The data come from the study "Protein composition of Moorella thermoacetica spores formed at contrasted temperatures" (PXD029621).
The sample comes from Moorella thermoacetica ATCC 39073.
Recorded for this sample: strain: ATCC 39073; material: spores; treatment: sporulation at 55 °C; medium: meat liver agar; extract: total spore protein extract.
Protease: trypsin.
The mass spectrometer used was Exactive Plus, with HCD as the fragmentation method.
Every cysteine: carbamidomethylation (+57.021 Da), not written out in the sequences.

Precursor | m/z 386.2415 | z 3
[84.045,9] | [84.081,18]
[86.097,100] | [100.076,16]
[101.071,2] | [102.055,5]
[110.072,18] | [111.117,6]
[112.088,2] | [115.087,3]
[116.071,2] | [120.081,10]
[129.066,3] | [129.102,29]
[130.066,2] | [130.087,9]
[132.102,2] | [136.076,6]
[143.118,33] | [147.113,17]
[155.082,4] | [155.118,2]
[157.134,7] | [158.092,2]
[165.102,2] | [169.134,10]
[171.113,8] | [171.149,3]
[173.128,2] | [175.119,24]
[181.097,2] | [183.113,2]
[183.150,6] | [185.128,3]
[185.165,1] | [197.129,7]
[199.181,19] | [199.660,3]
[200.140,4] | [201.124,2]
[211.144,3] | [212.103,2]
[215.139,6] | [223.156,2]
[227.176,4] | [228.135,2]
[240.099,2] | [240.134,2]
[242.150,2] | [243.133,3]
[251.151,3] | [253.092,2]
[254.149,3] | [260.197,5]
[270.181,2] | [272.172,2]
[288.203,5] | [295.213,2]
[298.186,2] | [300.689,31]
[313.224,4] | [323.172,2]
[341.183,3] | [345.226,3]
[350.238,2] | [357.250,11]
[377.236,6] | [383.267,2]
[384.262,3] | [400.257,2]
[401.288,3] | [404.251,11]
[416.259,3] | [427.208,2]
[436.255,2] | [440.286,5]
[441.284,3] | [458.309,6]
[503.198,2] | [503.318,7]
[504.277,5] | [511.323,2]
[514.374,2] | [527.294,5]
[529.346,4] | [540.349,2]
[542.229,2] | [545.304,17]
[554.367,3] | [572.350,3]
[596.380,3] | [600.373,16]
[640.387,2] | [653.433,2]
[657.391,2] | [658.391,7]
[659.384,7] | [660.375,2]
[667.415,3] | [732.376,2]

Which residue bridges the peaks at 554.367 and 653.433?
The gap amounts to 99.066; the matching residue is valine (V) at residue mass 99.068.

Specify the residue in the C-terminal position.
Residue: lysine (K).

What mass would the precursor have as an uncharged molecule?
The neutral mass is 1155.703 Da, from (m/z − 1.00728) × 3.

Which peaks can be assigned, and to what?
147.113 [y(1) +K], 260.197 [y(2) +L], 357.250 [y(3) +P], 660.375 [y(6) +GVM(ox)], 200.140 [b(2) +AK], 313.224 [b(3) +I], 554.367 [b(6) +IAG], 653.433 [b(7) +V], 129.102 [y(1)-H2O], 130.087 [y(1)-NH3], 440.286 [y(4)-CH4SO], 596.380 [y(6)-CH4SO], 667.415 [y(7)-CH4SO], 183.113 [b(2)-NH3], 295.213 [b(3)-H2O], 228.135 [internal AGV], 242.150 [internal IAG], 84.081 [imm K-NH3], 86.097 [imm L/I]

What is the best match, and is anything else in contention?
AKIIAGVM(ox)PLK [99%]

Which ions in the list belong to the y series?
y1, y2, y3 and y6.

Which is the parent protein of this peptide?
Methylenetetrahydrofolate reductase (Moth_1191, Q2RJ84), residues 214 to 224; it is shared, with other genes numbering 1.

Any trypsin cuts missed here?
Missed after K2; count 1.

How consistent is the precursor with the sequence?
From the calculated m/z, 386.2423, an error of -2.0 ppm follows.